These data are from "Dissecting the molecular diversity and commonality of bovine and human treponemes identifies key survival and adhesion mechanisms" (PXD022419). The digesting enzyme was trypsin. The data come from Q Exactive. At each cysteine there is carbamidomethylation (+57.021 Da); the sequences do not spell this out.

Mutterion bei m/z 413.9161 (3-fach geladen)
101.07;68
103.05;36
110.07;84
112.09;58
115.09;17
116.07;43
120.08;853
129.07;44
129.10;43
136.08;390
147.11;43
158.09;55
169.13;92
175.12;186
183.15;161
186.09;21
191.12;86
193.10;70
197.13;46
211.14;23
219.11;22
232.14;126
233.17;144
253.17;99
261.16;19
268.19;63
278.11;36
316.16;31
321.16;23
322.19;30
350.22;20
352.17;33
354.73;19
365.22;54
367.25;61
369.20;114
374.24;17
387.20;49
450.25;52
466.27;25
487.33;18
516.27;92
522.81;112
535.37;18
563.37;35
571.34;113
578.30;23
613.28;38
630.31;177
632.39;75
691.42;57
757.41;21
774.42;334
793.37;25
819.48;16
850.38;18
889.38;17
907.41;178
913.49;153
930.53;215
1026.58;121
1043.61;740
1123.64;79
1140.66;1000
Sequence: VPIRPVQQFR
Estimated confidence: near certain
Next best: -
Modifications: none | Precursor mass error: +1.4 ppm | Matched intensity: 62% | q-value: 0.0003 | Observed mass: 1238.726 Da
Labelled peaks: 101.07 is immonium Q; 112.09 is immonium R-NH3; 120.08 is immonium F; 158.09 is y1-NH3; 169.13 is a2; 175.12 is y1; 183.15 is internal-PI-CO; 197.13 is b2; 211.14 is internal-PI; 322.19 is y2; 367.25 is internal-PIR; 450.25 is y3; 535.37 is a5; 563.37 is b5; 578.30 is y4; 774.42 is y6; 913.49 is y7-NH3; 930.53 is y7; 1026.58 is y8-NH3; 1043.61 is y8; 1123.64 is y9-NH3; 1140.66 is y9